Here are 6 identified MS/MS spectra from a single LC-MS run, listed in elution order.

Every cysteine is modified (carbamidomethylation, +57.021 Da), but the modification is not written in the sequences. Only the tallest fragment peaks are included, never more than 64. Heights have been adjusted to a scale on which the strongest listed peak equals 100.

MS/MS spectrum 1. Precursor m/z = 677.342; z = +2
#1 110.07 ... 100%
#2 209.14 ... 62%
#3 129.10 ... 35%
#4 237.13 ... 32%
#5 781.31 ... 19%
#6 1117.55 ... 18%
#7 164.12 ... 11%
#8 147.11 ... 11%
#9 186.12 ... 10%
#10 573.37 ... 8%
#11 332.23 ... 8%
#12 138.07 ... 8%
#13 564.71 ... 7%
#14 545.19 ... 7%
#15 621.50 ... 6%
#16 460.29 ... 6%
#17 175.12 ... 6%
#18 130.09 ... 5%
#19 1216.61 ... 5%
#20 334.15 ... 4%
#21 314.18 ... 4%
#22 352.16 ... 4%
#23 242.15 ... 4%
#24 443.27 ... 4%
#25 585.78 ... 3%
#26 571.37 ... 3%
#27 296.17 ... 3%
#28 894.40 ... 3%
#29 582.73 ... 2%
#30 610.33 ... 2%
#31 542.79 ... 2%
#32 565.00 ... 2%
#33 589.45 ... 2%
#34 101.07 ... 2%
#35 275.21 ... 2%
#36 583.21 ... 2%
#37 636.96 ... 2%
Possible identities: {"HVDENADIQGKK": "99%"}
Modifications: none
Fragment annotation:
| m/z | ion |
|---|---|
| 147.11 | y1+ |
| 275.21 | y2+ |
| 332.23 | y3+ |
| 460.29 | y4+ |
| 573.37 | y5+ |
| 1117.55 | y10+ |
| 1216.61 | y11+ |
| 237.13 | b2+ |
| 352.16 | b3+ |
| 781.31 | b7+ |
| 894.40 | b8+ |
| 129.10 | y1-H2O+ |
| 130.09 | y1-NH3+ |
| 443.27 | y4-NH3+ |
| 334.15 | b3-H2O+ |
| 209.14 | a2+ |
| 186.12 | GK internal |
| 242.15 | IQ internal |
| 314.18 | QGK internal |
| 101.07 | imm(Q) |
| 110.07 | imm(H) |

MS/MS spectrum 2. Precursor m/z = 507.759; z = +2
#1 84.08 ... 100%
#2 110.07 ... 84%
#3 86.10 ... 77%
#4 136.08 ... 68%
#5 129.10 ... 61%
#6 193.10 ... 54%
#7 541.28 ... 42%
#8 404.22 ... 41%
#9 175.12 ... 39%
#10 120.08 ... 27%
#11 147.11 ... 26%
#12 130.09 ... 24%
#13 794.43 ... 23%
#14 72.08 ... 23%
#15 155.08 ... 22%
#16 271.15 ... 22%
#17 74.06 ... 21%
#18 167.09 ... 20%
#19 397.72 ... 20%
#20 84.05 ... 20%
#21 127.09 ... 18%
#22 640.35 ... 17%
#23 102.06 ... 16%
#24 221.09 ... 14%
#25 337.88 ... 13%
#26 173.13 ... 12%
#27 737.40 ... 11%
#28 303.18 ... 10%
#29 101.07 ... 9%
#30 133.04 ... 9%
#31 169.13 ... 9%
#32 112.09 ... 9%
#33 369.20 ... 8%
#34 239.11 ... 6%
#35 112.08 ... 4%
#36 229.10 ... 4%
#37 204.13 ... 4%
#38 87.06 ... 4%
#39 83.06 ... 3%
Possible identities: {"GYGPVHTGAR": "99%"}
Modifications: none
Fragment annotation:
| m/z | ion |
|---|---|
| 175.12 | y1+ |
| 303.18 | y3+ |
| 404.22 | y4+ |
| 541.28 | y5+ |
| 271.15 | y5++ |
| 640.35 | y6+ |
| 737.40 | y7+ |
| 369.20 | y7++ |
| 794.43 | y8+ |
| 397.72 | y8++ |
| 221.09 | b2+ |
| 193.10 | a2+ |
| 127.09 | GP-CO internal |
| 155.08 | GP internal |
| 239.11 | HT internal |
| 72.08 | imm(V) |
| 74.06 | imm(T) |
| 110.07 | imm(H) |
| 112.09 | imm(R-NH3) |
| 136.08 | imm(Y) |

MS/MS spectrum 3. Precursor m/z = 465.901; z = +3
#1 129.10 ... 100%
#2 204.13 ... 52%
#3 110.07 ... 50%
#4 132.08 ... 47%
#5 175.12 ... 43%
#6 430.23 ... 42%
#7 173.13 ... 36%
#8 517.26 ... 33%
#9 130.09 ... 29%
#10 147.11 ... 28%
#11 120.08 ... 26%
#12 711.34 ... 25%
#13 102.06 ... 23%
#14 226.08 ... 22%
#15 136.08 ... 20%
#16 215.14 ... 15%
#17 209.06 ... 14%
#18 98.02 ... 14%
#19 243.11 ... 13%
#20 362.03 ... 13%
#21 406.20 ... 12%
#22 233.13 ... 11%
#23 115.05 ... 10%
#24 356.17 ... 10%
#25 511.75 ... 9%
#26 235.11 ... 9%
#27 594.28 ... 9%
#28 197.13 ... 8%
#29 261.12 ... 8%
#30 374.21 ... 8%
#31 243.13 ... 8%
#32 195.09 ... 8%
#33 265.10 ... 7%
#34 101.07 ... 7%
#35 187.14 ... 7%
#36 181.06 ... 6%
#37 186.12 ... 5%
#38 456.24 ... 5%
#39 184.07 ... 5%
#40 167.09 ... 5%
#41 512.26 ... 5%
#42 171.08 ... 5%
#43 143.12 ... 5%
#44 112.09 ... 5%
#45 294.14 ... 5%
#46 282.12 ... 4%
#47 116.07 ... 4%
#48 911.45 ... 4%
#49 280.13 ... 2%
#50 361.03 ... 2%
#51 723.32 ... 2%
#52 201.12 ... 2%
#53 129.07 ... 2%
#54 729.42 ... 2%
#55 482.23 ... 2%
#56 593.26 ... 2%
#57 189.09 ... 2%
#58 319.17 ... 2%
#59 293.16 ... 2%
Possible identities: {"NQLESIGHSPEGK": "99%"}
Modifications: none
Fragment annotation:
| m/z | ion |
|---|---|
| 147.11 | y1+ |
| 204.13 | y2+ |
| 167.09 | y3++ |
| 430.23 | y4+ |
| 517.26 | y5+ |
| 711.34 | y7+ |
| 356.17 | y7++ |
| 911.45 | y9+ |
| 456.24 | y9++ |
| 243.11 | b2+ |
| 129.10 | y1-H2O+ |
| 130.09 | y1-NH3+ |
| 186.12 | y2-H2O+ |
| 511.75 | y10-H2O++ |
| 226.08 | b2-NH3+ |
| 282.12 | GHS internal |
| 101.07 | imm(Q) |
| 102.06 | imm(E) |
| 110.07 | imm(H) |

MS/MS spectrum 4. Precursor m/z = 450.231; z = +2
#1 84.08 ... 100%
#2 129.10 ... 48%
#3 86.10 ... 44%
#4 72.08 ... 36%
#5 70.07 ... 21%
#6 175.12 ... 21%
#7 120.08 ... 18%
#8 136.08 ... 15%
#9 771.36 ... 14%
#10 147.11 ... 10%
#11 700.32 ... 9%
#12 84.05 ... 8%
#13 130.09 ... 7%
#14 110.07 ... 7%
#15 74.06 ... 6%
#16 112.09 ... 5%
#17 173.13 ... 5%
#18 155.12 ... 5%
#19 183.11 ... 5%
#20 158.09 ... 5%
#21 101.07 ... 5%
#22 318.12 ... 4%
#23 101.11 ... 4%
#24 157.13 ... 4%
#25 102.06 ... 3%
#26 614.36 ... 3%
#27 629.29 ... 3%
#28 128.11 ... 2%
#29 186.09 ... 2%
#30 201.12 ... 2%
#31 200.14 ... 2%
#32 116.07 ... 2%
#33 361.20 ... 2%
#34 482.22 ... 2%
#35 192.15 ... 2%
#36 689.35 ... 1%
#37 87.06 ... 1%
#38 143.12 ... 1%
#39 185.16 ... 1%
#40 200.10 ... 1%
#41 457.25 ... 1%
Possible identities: {"KAAFFCR": "99%"}
Modifications: only the fixed ones
Fragment annotation:
| m/z | ion |
|---|---|
| 175.12 | y1+ |
| 482.22 | y3+ |
| 629.29 | y4+ |
| 700.32 | y5+ |
| 771.36 | y6+ |
| 200.14 | b2+ |
| 158.09 | y1-NH3+ |
| 318.12 | y2-NH3+ |
| 183.11 | b2-NH3+ |
| 101.11 | a1+ |
| 84.08 | imm(K-NH3) |
| 112.09 | imm(R-NH3) |
| 120.08 | imm(F) |

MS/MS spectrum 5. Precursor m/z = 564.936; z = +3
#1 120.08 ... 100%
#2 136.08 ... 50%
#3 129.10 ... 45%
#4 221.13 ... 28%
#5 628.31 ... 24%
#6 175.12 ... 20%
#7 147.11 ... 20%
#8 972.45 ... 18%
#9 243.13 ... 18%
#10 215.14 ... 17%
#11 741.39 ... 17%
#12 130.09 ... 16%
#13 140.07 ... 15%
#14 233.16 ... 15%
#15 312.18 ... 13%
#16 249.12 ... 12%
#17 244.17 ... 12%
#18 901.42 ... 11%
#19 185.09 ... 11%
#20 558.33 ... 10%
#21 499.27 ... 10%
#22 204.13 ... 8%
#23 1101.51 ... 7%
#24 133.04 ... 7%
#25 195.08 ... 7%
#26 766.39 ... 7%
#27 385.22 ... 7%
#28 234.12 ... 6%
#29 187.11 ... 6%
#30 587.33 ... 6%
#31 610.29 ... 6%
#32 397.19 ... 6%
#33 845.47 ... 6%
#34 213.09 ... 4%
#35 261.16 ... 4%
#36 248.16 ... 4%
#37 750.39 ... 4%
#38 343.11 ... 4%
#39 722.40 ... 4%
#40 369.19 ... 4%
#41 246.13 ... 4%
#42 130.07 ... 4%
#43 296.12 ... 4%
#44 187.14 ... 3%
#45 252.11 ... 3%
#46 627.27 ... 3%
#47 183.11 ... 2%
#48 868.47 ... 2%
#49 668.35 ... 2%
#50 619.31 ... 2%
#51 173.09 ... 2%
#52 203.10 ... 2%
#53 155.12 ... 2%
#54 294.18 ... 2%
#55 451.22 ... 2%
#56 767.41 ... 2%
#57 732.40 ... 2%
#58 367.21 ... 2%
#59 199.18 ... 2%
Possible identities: {"ETTFLEACIENHTK": "99%"}
Modifications: only the fixed ones
Fragment annotation:
| m/z | ion |
|---|---|
| 147.11 | y1+ |
| 248.16 | y2+ |
| 385.22 | y3+ |
| 499.27 | y4+ |
| 628.31 | y5+ |
| 741.39 | y6+ |
| 901.42 | y7+ |
| 451.22 | y7++ |
| 972.45 | y8+ |
| 1101.51 | y9+ |
| 129.10 | y1-H2O+ |
| 130.09 | y1-NH3+ |
| 367.21 | y3-H2O+ |
| 610.29 | y5-H2O+ |
| 213.09 | b2-H2O+ |
| 203.10 | a2+ |
| 120.08 | imm(F) |
| 133.04 | imm(C(cam)) |

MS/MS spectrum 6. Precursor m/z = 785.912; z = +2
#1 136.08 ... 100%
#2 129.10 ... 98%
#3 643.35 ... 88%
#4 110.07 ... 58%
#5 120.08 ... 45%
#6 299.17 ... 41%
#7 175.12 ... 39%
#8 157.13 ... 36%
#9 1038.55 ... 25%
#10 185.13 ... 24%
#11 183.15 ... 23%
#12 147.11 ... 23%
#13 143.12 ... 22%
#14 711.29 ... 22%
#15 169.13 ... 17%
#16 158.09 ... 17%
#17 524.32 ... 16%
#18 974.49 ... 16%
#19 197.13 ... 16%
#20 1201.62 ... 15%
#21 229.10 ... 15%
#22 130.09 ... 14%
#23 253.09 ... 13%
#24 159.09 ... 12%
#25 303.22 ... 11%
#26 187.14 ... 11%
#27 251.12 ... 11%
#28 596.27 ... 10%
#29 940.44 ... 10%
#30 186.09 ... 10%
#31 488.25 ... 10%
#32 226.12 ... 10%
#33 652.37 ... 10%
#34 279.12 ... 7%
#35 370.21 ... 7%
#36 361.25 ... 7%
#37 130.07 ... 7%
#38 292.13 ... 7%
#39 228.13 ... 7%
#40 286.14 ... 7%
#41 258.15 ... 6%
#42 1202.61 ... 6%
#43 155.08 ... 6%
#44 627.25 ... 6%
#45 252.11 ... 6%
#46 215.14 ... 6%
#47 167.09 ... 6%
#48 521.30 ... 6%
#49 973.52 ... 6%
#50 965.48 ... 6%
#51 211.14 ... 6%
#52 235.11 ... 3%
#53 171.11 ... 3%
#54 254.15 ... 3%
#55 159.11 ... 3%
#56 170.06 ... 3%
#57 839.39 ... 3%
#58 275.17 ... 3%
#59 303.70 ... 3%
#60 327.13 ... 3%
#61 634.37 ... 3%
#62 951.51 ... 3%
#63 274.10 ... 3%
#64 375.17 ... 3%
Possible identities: {"ALNAYSDAIQYTLK": "99%"}
Modifications: none
Fragment annotation:
| m/z | ion |
|---|---|
| 147.11 | y1+ |
| 361.25 | y3+ |
| 524.32 | y4+ |
| 652.37 | y5+ |
| 951.51 | y8+ |
| 1038.55 | y9+ |
| 1201.62 | y10+ |
| 185.13 | b2+ |
| 299.17 | b3+ |
| 370.21 | b4+ |
| 129.10 | y1-H2O+ |
| 130.09 | y1-NH3+ |
| 157.13 | a2+ |
| 136.08 | imm(Y) |

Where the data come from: The sample was obtained from Arabidopsis thaliana. Experimental condition: strain: Col-0; material: roots; treatment: naphthyl acetic acid; dose: 5 µM; time: 3 days after treatment (17 days growth); medium: 0.3x Murashige and Skoog, 1% sucrose, liquid; extract: anti-GFP co-immunoprecipitation of crosslinked microsomes. Protein digestion was performed with trypsin. Spectra were acquired on Q Exactive.